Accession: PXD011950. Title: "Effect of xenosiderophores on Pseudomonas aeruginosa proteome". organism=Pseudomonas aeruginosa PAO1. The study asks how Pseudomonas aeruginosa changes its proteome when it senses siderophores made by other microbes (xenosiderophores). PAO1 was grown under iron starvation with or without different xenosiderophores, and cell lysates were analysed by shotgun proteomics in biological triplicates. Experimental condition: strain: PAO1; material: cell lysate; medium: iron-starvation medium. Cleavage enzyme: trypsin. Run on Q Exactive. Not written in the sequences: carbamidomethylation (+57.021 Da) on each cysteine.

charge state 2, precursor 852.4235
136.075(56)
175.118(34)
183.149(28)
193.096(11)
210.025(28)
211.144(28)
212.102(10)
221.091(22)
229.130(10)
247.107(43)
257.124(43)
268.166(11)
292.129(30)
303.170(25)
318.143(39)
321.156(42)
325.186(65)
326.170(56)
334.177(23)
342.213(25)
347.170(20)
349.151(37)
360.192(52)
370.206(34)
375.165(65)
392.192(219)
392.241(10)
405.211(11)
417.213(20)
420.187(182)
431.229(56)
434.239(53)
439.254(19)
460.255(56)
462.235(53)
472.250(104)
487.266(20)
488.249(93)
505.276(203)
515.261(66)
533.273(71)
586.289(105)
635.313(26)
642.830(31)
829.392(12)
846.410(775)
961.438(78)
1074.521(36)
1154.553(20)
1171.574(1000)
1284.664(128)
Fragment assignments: [(136.075, "imm(Y)"), (175.118, "y1"), (183.149, "int. LP-CO"), (193.096, "int. GY-CO"), (211.144, "int. LP"), (212.102, "int. PN"), (221.091, "int. GY"), (229.130, "a4"), (257.124, "b4"), (292.129, "int. AGY"), (326.170, "int. PLD"), (334.177, "int. GYL"), (349.151, "int. GAGY"), (375.165, "int. PNY"), (392.192, "a5"), (405.211, "int. AGYL"), (420.187, "b5"), (431.229, "int. GYLP"), (439.254, "int. LPLD"), (472.250, "y4"), (505.276, "a6"), (515.261, "b6-H2O"), (533.273, "b6"), (586.289, "y10²⁺"), (635.313, "y5"), (642.830, "y11²⁺"), (846.410, "y7"), (961.438, "y8"), (1074.521, "y9"), (1154.553, "y10-NH3"), (1171.574, "y10"), (1284.664, "y11")]
Best match: AGAGYLPLDPNYPAER 99%
Elemental formula: C77H114N20O24 | Error: +0.6 ppm | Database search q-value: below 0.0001 | Neutral mass: 1702.832 Da | Stretches of unproven order: A1-G4, P10-N11, P13-E15